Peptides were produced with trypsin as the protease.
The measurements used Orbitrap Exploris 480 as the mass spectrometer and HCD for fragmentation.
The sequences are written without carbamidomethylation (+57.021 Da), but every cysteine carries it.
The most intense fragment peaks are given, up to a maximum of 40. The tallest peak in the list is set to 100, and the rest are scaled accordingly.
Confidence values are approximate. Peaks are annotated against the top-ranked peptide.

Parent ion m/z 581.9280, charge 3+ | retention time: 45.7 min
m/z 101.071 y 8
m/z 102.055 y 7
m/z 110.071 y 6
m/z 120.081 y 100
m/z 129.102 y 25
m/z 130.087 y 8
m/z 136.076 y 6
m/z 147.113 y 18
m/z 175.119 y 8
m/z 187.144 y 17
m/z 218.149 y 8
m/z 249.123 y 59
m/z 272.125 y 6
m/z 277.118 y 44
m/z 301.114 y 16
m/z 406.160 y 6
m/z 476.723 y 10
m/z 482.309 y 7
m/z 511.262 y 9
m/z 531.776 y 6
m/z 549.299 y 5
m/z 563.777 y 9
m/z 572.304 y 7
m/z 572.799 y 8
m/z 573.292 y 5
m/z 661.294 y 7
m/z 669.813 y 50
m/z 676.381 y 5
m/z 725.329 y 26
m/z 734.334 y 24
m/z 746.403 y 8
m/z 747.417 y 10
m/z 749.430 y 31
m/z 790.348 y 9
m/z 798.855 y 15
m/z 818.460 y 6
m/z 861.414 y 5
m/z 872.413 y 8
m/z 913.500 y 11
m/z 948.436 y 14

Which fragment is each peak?
147.113: y1 +K; 218.149: y2 +A; 861.414: y7; 563.777: y9 2+ +QH; 669.813: y11 2+ +PD; 734.334: y12 2+ +E; 798.855: y13 2+ +E; 277.118: b2 +FE; 406.160: b3 +E; 129.102: y1-H2O; 130.087: y1-NH3; 661.294: y11-NH3 2+; 725.329: y12-H2O 2+; 790.348: y13-NH3 2+; 249.123: a2; 101.071: imm(Q); 102.055: imm(E); 110.071: imm(H); 120.081: imm(F)

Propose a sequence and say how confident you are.
FEEPDQHDREGWAK
Probability correct: 99%